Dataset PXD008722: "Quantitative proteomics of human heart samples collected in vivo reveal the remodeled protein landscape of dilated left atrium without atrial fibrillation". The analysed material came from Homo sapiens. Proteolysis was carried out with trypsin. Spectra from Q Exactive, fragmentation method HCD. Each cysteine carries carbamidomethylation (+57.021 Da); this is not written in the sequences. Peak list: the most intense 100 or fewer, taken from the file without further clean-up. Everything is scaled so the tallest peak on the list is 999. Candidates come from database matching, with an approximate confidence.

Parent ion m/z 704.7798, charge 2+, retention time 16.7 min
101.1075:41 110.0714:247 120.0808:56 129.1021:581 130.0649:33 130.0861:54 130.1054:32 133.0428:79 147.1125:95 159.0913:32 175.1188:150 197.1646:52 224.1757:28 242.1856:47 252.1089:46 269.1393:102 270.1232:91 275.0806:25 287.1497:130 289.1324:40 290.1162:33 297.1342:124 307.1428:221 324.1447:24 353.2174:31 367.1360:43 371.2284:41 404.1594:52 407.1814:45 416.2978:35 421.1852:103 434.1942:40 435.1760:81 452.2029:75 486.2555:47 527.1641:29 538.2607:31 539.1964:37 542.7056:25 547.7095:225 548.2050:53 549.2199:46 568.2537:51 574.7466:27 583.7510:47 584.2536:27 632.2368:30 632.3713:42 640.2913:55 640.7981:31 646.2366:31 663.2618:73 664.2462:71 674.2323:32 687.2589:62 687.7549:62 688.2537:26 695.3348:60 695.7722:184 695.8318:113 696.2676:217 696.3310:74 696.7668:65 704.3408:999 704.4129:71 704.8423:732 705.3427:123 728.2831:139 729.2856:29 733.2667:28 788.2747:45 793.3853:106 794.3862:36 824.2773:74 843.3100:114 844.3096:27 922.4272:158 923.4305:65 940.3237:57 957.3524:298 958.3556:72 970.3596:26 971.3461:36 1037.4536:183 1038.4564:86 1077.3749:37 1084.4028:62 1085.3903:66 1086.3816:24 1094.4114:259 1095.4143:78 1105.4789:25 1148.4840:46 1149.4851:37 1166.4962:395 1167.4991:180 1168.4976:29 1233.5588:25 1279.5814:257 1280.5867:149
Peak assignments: 147.1125 [y1+], 307.1428 [y2+], 421.1852 [y3+], 568.2537 [y4+], 728.2831 [y5+], 843.3100 [y6+], 957.3524 [y7+], 1094.4114 [y8+], 547.7095 [y8++], 452.2029 [b3+], 129.1021 [y1-H2O+], 130.0861 [y1-NH3+], 289.1324 [y2-H2O+], 290.1162 [y2-NH3+], 404.1594 [y3-NH3+], 940.3237 [y7-NH3+], 1077.3749 [y8-NH3+], 539.1964 [y8-NH3++], 632.2368 [y9-NH3++], 297.1342 [b2-H2O+], 434.1942 [b3-H2O+], 435.1760 [b3-NH3+], 549.2199 [b4-NH3+], 663.2618 [b5-H2O+], 664.2462 [b5-NH3+], 824.2773 [b6-NH3+], 970.3596 [b7-H2O+], 971.3461 [b7-NH3+], 1084.4028 [b8-H2O+], 1085.3903 [b8-NH3+], 542.7056 [b8-H2O++], 287.1497 [a2+], 695.7722 [p-H2O++], 696.2676 [p-NH3++], 252.1089 [int HN], 275.0806 [int NC], 324.1447 [int WH], 367.1360 [int HND], 527.1641 [int HNDC], 101.1075 [immonium K], 110.0714 [immonium H], 120.0808 [immonium F], 133.0428 [immonium C(cam)], 159.0913 [immonium W], 130.1054 [y1-H2O+ isotope], 696.7668 [p-NH3++ isotope], 729.2856 [y5+ isotope], 844.3096 [y6+ isotope], 958.3556 [y7+ isotope], 1095.4143 [y8+ isotope]
Candidates:
* QWHNDCFNCK, 99%
Mods: only the fixed ones | Calculated mass: 1407.5448 Da | Intensity explained: 47% | Bond coverage: 8 of 9 | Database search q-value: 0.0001 | Order taken from the database: Q1-W2